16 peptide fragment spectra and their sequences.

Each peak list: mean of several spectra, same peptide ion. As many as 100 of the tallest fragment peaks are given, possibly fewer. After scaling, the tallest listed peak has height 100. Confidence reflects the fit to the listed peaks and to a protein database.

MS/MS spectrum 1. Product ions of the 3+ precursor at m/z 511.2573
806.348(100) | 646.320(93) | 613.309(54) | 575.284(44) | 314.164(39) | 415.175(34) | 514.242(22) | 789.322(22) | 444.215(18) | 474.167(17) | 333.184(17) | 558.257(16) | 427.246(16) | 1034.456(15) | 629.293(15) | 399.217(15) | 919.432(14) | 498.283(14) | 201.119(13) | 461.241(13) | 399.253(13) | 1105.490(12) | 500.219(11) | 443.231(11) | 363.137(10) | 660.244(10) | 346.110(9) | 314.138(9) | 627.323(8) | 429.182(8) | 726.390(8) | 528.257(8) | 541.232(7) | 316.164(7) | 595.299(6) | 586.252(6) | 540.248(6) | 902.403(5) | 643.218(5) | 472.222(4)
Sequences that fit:
1. VVDLADIC[Carbamidomethyl]ANQWK	99%
Formula: C67H106N18O21S; Explained intensity: 87%; Taxon: Zea mays; Order not fixed by the main ion series: V1-D3, W12-K13
Matched peaks:
  333.184 y2
  461.241 y3
  575.284 y4
  646.320 y5
  806.348 y6
  919.432 y7
  1034.456 y8
  1105.490 y9
  314.164 b3
  427.246 b4
  498.283 b5
  613.309 b6
  726.390 b7
  316.164 y2-NH3
  443.231 y3-H2O
  444.215 y3-NH3
  558.257 y4-NH3
  629.293 y5-NH3
  789.322 y6-NH3
  902.403 y7-NH3
  595.299 b6-H2O
  399.253 a4
  314.138 internal-ANQ
  346.110 internal-C[Carbamidomethyl]AN
  399.217 internal-VDLA
  415.175 internal-DLAD
  429.182 internal-NQW
  474.167 internal-C[Carbamidomethyl]ANQ
  500.219 internal-ANQW

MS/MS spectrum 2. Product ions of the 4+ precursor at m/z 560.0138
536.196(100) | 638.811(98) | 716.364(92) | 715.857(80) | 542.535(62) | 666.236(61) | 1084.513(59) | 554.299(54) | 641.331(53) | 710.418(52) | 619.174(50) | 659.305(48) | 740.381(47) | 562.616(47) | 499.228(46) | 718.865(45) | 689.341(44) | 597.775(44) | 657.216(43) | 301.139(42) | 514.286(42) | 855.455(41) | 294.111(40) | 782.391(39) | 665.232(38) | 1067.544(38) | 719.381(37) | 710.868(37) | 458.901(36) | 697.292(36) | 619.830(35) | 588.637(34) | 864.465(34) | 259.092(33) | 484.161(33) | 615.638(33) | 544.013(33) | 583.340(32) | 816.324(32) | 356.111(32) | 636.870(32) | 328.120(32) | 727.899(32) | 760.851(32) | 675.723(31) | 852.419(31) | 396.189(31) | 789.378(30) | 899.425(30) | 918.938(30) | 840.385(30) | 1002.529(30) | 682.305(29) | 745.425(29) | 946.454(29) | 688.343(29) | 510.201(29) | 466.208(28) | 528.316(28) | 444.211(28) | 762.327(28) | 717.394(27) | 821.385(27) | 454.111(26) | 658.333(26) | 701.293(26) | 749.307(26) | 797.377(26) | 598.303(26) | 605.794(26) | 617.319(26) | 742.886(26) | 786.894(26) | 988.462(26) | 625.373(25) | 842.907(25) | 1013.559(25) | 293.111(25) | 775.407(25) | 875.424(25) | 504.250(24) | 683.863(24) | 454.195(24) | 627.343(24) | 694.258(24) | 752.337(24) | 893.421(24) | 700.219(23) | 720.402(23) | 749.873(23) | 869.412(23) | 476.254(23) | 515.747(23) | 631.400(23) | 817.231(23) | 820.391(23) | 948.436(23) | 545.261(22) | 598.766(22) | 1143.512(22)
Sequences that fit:
1. YENEEAAGVAHFVEHM[Oxidation]LFK	90%
Formula: C101H145N25O31S; Explained intensity: 17%; Order not fixed by the main ion series: Y1-E2, N3-E4, G8-V13, E14-H15, M16-K19
Matched peaks:
  554.299 y4
  820.391 y6
  715.857 y12²⁺
  786.894 y14²⁺
  293.111 b2
  536.196 b4
  665.232 b5
  855.455 y7-CH4SO
  1002.529 y8-CH4SO
  683.863 y12-CH4SO²⁺
  842.907 y15-NH3²⁺
  544.013 p-CH4SO⁴⁺
  716.364 y12²⁺+i

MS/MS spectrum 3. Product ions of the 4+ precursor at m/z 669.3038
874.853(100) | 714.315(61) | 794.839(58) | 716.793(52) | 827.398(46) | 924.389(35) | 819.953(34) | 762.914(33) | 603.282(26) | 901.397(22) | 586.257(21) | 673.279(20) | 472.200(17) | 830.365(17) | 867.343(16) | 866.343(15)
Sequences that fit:
1. YFFQQLVC[Carbamidomethyl]GVSFC[Carbamidomethyl]HAMNIC[Carbamidomethyl]HR	99%
Formula: C118H172N34O30S4; Explained intensity: 81%; Order not fixed by the main ion series: Y1-Q4, G9-V10, F12-H14, M16-I18, C19-R21
Matched peaks:
  472.200 y3
  830.365 y6
  901.397 y7
  673.279 y10²⁺
  716.793 y11²⁺
  794.839 y13²⁺
  874.853 y14²⁺
  924.389 y15²⁺
  586.257 b4
  714.315 b5
  827.398 b6
  866.343 y14-NH3²⁺

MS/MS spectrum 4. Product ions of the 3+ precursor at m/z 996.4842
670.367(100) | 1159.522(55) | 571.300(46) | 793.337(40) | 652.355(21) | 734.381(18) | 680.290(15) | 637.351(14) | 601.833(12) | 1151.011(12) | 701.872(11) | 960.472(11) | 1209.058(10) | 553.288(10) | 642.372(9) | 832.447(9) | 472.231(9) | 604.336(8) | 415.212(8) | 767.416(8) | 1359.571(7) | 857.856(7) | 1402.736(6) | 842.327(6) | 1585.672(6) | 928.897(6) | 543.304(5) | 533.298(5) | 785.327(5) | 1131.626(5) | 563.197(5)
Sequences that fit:
1. VDTVGVVPPPAVAAEPEPSYAVHAADNNNS	90%
Formula: C130H199N35O46; Explained intensity: 82%; Order not fixed by the main ion series: V1-V4, P9-V12, P16-E17, P18-V22, H23-A25, D26-S30
Matched peaks:
  563.197 y5
  842.327 y8
  1359.571 y13
  680.290 y13²⁺
  1585.672 y15
  793.337 y15²⁺
  857.856 y16²⁺
  928.897 y18²⁺
  1159.522 y23²⁺
  1209.058 y24²⁺
  415.212 b4
  472.231 b5
  571.300 b6
  670.367 b7
  767.416 b8
  1131.626 b12
  1402.736 b15
  1151.011 y23-NH3²⁺
  553.288 b6-H2O
  652.355 b7-H2O
  543.304 a6
  642.372 a7
  533.298 internal-PPPAVA

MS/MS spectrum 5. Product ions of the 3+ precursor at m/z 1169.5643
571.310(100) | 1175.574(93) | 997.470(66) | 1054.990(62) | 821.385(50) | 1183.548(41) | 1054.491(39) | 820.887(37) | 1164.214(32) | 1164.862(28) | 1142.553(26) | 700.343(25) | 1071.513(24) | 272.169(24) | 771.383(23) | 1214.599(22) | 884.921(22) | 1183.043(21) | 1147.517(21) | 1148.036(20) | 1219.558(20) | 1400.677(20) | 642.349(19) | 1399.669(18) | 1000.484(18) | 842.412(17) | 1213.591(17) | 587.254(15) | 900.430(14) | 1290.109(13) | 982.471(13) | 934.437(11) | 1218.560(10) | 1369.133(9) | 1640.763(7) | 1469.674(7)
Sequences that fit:
1. VTEEQIAASAAAAWNPQQPATSQQQEEAPTTPR	99%
Formula: C148H232N44O55; Explained intensity: 79%; Taxon: Zea mays; Order not fixed by the main ion series: V1-Q5, S9-A10, P16-Q17, P19-Q25, P29-T31, P32-R33
Matched peaks:
  272.169 y2
  571.310 y5
  642.349 y6
  900.430 y8
  1640.763 y15
  820.887 y15²⁺
  884.921 y16²⁺
  997.470 y18²⁺
  1054.491 y19²⁺
  1147.517 y20²⁺
  1183.043 y21²⁺
  1218.560 y22²⁺
  587.254 b5
  700.343 b6
  771.383 b7
  842.412 b8
  1000.484 b10
  1071.513 b11
  1142.553 b12
  1213.591 b13
  1399.669 b14
  982.471 b10-H2O
  821.385 y15²⁺+i
  1054.990 y19²⁺+i
  1148.036 y20²⁺+i
  1183.548 y21²⁺+i
  1214.599 b13+i
  1400.677 b14+i

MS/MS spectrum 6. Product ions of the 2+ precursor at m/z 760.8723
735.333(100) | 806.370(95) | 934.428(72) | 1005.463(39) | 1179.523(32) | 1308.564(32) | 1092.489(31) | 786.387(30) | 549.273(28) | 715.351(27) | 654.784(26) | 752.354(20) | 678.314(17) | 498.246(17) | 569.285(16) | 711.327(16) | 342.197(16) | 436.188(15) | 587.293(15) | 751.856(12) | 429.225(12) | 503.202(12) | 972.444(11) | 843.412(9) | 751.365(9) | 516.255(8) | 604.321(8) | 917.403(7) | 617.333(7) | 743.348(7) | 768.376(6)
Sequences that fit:
1. VIESSAQAGELC[Carbamidomethyl]TR	99%
Formula: C61H105N19O24S; Explained intensity: 94%; Order not fixed by the main ion series: C12-R14
Matched peaks:
  436.188 y3
  549.273 y4
  678.314 y5
  735.333 y6
  806.370 y7
  934.428 y8
  1005.463 y9
  1092.489 y10
  1179.523 y11
  1308.564 y12
  654.784 y12²⁺
  711.327 y13²⁺
  342.197 b3
  429.225 b4
  516.255 b5
  587.293 b6
  715.351 b7
  786.387 b8
  843.412 b9
  972.444 b10
  917.403 y8-NH3
  498.246 b5-H2O
  569.285 b6-H2O
  768.376 b8-H2O
  751.856 p-H2O²⁺
  752.354 p-NH3²⁺

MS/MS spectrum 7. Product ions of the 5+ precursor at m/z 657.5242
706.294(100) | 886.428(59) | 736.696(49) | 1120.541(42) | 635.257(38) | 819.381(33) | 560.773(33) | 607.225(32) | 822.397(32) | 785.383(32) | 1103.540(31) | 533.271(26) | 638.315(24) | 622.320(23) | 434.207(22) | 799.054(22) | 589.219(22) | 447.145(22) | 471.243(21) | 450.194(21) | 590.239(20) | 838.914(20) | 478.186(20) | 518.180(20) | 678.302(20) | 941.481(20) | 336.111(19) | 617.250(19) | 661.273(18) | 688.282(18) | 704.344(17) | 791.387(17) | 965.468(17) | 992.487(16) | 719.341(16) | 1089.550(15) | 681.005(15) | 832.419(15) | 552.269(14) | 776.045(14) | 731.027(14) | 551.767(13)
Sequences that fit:
1. VEYGDAAIAADPAGAHVISHAFPHTYGQPIAH	90%
Formula: C149H215N41O44; Explained intensity: 61%; Order not fixed by the main ion series: V1-A6, A9-D11, A13-F22, P23-H24, G27-H32
Matched peaks:
  622.320 y6
  785.383 y7
  886.428 y8
  1120.541 y10
  560.773 y10²⁺
  704.344 y20³⁺
  736.696 y21³⁺
  822.397 y24³⁺
  635.257 b6
  706.294 b7
  819.381 b8
  551.767 y10-H2O²⁺
  617.250 b6-H2O
  688.282 b7-H2O
  678.302 a7
  791.387 a8
  336.111 internal-YGD
  434.207 internal-PAGAH
  450.194 internal-TYGQ
  533.271 internal-PAGAHV
  552.269 y10-H2O²⁺+i

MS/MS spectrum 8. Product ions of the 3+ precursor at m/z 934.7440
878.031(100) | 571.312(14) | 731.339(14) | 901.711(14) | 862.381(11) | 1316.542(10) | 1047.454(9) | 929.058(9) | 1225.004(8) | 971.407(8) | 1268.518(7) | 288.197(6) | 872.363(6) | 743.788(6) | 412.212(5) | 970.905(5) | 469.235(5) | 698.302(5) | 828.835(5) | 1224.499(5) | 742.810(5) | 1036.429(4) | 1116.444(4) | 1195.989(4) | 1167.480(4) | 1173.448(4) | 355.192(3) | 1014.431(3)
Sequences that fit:
1. VAPSGGGGDC[Carbamidomethyl]RPAAC[Carbamidomethyl]AGDVNAMC[Carbamidomethyl]PADLR	90%
Formula: C110H180N38O40S4; Explained intensity: 92%; Order not fixed by the main ion series: P3-S4, G7-D9, C10-R11, P12-A16, G17-D18, N20-A21, P24-D26, L27-R28
Matched peaks:
  288.197 y2
  571.312 y5
  731.339 y6
  862.381 y7
  1047.454 y9
  1167.480 y22²⁺
  1195.989 y23²⁺
  1224.499 y24²⁺
  1316.542 y26²⁺
  878.031 y26³⁺
  901.711 y27³⁺
  355.192 b4
  412.212 b5
  469.235 b6
  698.302 b9
  1014.431 b11
  742.810 b16²⁺
  828.835 b18²⁺
  970.905 b21²⁺
  1036.429 b22²⁺
  1116.444 b23²⁺
  929.058 p-NH3³⁺
  971.407 b21²⁺+i
  1225.004 y24²⁺+i

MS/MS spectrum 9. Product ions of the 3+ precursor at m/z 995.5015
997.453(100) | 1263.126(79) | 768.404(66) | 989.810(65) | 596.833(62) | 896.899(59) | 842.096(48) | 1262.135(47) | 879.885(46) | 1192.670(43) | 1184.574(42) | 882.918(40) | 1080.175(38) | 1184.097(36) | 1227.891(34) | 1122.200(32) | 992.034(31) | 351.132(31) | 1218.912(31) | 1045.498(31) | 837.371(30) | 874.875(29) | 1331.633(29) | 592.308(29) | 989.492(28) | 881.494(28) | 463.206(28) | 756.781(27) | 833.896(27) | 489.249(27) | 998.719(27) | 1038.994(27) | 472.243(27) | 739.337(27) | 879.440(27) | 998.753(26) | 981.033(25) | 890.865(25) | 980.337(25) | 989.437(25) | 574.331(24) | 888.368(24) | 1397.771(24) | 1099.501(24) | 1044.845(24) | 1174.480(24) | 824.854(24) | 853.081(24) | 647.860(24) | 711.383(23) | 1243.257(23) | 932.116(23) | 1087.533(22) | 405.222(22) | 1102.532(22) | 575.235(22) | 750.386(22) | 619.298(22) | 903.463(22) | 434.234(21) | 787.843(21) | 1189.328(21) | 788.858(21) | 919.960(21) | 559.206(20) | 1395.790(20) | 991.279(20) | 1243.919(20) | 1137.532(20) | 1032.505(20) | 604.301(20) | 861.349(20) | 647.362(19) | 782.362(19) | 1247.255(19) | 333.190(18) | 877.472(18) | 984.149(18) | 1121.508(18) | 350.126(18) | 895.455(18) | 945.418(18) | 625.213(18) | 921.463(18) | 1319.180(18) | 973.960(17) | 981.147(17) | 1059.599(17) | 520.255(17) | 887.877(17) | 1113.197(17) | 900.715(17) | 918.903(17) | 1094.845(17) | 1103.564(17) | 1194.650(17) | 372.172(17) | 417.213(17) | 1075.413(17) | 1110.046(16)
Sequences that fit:
1. YN[Deamidated]AIGVYLHNAGGGDSTTPTLLGHLGAWK	99%
Formula: C135H202N36O41; Explained intensity: 29%; Order not fixed by the main ion series: Y1-A3, A11-G13, G14-T17, T20-L21, L25-A27, W28-K29
Matched peaks:
  333.190 y2
  574.331 y5
  711.383 y6
  768.404 y7
  881.494 y8
  1192.670 y11
  596.833 y11²⁺
  647.362 y12²⁺
  919.960 y19²⁺
  1045.498 y21²⁺
  350.126 b3
  463.206 b4
  520.255 b5
  619.298 b6
  782.362 b7
  895.455 b8
  1032.505 b9
  1331.633 b13
  896.899 b18²⁺
  945.418 b19²⁺
  1137.532 b23²⁺
  837.371 b17-H2O²⁺
  887.877 b18-H2O²⁺
  888.368 b18-NH3²⁺
  989.492 p-H2O³⁺
  989.810 p-NH3³⁺
  647.860 y12²⁺+i

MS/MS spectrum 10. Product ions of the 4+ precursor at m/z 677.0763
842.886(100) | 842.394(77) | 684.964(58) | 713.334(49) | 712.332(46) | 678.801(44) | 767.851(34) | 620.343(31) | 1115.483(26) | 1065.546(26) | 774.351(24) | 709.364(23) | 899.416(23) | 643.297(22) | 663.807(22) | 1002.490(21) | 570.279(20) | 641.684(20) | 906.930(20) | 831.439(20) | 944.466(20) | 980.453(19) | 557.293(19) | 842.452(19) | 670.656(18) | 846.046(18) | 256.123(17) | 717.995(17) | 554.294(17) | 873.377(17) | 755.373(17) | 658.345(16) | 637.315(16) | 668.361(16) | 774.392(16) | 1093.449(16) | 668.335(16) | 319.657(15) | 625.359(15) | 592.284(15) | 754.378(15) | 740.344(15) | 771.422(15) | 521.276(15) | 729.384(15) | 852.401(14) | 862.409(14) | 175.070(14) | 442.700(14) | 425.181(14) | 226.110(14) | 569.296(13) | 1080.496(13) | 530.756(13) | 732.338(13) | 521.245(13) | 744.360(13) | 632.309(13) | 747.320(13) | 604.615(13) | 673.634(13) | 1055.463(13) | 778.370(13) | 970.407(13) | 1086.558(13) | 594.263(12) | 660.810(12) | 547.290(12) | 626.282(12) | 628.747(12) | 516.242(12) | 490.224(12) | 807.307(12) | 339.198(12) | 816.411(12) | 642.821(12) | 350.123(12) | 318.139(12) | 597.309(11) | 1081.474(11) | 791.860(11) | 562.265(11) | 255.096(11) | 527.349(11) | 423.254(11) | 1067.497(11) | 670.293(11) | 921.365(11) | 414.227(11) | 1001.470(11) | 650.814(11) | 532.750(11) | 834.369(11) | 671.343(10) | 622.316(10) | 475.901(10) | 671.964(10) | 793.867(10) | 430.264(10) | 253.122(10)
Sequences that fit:
1. VAPASGAVPGSQMEPEIDSEHGLDGVR	90%
Formula: C113H181N33O42S; Explained intensity: 23%; Order not fixed by the main ion series: V1-A4, S5-A7, P9-S11, M13-E14, E16-R27
Matched peaks:
  663.807 y12²⁺
  712.332 y13²⁺
  842.394 y15²⁺
  604.615 y16³⁺
  684.964 y19³⁺
  717.995 y20³⁺
  339.198 b4
  554.294 b7
  1067.497 y10-NH3
  767.851 y14-H2O²⁺
  842.886 y15²⁺+i

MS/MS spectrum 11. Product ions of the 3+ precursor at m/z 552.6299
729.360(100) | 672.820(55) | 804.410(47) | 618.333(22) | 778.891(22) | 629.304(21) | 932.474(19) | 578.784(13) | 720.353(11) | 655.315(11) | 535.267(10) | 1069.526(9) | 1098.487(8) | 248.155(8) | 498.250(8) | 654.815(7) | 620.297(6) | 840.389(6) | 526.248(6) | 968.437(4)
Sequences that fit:
1. VVISTSHQWGAELTK	99%
Formula: C74H118N20O23; Explained intensity: 88%; Order not fixed by the main ion series: G10-L13, T14-K15
Matched peaks:
  248.155 y2
  618.333 y6
  804.410 y7
  932.474 y8
  1069.526 y9
  535.267 y9²⁺
  578.784 y10²⁺
  629.304 y11²⁺
  672.820 y12²⁺
  729.360 y13²⁺
  778.891 y14²⁺
  620.297 y11-H2O²⁺
  720.353 y13-H2O²⁺

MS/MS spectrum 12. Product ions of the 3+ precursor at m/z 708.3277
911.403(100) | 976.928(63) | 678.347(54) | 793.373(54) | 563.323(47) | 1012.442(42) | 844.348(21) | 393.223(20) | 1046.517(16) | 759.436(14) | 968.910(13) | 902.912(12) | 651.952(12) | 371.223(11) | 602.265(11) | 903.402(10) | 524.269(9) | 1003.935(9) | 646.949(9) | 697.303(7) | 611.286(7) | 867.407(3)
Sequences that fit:
1. VAMPAHLM[Oxidation]YDGQDDGLFAR	85%
Formula: C92H139N25O29S2; Explained intensity: 72%; Order not fixed by the main ion series: P4-M8, Y9-Q12, G15-L16, F17-R19
Matched peaks:
  393.223 y3
  563.323 y5
  678.347 y6
  793.373 y7
  911.403 y16²⁺
  976.928 y17²⁺
  1012.442 y18²⁺
  867.407 b8
  1003.935 y18-NH3²⁺

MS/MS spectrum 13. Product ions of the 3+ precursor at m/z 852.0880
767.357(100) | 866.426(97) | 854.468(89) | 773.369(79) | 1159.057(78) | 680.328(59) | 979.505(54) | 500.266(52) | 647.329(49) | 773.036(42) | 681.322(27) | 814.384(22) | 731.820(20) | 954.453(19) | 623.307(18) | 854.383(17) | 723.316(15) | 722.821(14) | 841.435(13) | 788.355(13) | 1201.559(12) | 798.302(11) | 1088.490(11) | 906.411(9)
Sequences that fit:
1. VASEIFPDDNIC[Carbamidomethyl]TLLVSGYANAGK	90%
Formula: C112H176N28O38S; Explained intensity: 53%; Order not fixed by the main ion series: V1-I5, P7-I11, C12-L14, Y19-K24
Matched peaks:
  623.307 y6
  680.328 y7
  767.357 y8
  866.426 y9
  979.505 y10
  954.453 y18²⁺
  500.266 b5
  647.329 b6
  1201.559 b11
  681.322 y7+i

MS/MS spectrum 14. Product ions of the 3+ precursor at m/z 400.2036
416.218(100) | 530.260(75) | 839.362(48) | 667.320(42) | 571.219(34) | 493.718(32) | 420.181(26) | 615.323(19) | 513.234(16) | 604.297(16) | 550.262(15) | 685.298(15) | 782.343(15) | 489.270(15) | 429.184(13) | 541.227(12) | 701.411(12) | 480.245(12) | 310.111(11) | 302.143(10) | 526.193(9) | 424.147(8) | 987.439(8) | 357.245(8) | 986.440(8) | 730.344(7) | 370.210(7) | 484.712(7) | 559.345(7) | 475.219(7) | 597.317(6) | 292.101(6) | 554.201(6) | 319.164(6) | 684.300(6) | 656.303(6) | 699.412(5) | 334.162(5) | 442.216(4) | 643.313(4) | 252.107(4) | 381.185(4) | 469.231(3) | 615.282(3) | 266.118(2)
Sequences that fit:
1. VLFGDHNPSGR	99%
Formula: C52H79N17O16; Explained intensity: 65%; Order not fixed by the main ion series: S9-R11
Matched peaks:
  319.164 y3
  416.218 y4
  530.260 y5
  667.320 y6
  334.162 y6²⁺
  782.343 y7
  839.362 y8
  420.181 y8²⁺
  986.440 y9
  493.718 y9²⁺
  550.262 y10²⁺
  302.143 y3-NH3
  513.234 y5-NH3
  484.712 y9-H2O²⁺
  475.219 b9-H2O²⁺
  252.107 internal-HN
  310.111 internal-GDH
  424.147 internal-GDHN
  987.439 y9+i

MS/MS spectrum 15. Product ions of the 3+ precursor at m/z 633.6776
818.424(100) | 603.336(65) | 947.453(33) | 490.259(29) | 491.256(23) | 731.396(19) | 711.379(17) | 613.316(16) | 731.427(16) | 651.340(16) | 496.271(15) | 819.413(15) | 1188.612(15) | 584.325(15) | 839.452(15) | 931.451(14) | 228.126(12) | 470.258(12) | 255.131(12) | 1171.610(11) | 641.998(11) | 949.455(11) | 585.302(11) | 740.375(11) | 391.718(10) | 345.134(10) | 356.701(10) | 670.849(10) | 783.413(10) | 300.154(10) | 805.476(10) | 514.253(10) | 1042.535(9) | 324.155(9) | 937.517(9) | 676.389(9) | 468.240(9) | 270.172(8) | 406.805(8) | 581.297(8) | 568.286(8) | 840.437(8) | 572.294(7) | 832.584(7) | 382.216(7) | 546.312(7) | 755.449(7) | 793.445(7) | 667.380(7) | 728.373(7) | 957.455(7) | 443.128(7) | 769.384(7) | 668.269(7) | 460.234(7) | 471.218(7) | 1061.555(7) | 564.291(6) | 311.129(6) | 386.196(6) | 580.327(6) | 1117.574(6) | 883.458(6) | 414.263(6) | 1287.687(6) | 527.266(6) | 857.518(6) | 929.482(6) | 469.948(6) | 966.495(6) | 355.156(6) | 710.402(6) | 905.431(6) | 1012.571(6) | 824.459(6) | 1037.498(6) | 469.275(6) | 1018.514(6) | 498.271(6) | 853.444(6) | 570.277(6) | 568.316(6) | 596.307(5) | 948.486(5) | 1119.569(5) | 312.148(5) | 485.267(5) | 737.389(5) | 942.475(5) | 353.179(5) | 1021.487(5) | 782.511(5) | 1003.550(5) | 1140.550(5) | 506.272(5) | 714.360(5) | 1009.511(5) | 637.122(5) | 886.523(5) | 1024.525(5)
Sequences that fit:
1. VAGLEAAVAGLESQISDLR	99%
Formula: C81H139N23O29; Explained intensity: 39%; Order not fixed by the main ion series: V1-G3, L4-E5, S16-R19
Matched peaks:
  490.259 y4
  603.336 y5
  731.396 y6
  818.424 y7
  947.453 y8
  1117.574 y10
  1188.612 y11
  1287.687 y12
  228.126 b3
  470.258 b5
  711.379 b8
  839.452 b10
  386.196 y3-NH3
  714.360 y6-NH3
  929.482 y8-H2O
  1042.535 y9-H2O
  1171.610 y11-NH3
  670.849 y13-H2O²⁺
  300.154 internal-GLE
  345.134 internal-ESQ

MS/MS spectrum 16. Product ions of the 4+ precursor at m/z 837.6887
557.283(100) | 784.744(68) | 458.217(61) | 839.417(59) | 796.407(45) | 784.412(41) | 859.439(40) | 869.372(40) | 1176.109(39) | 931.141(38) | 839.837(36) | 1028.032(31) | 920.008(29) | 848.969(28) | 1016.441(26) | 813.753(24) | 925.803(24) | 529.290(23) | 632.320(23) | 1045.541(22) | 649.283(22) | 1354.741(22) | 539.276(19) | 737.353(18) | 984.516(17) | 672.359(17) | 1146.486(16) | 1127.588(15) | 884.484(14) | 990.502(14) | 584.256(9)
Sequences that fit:
1. TVQEVPAANSPGAASEAAVDKPVISVNIEQEVK	90%
Formula: C144H239N39O52; Explained intensity: 69%; Order not fixed by the main ion series: T1-E4, P6-A8, N9-S10, G12-A14, V19-K21, P22-I24, S25-V26, N27-I28, E29-K33
Matched peaks:
  632.320 y5
  859.439 y7
  1045.541 y9
  1354.741 y12
  848.969 y15²⁺
  884.484 y16²⁺
  920.008 y17²⁺
  984.516 y18²⁺
  1028.032 y19²⁺
  1127.588 y22²⁺
  1176.109 y23²⁺
  784.412 y23³⁺
  931.141 y28³⁺
  458.217 b4
  557.283 b5
  796.407 b8
  539.276 b5-H2O
  529.290 a5
  784.744 y23³⁺+i

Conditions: Taxon: Zea mays. The method of fragmentation was CID.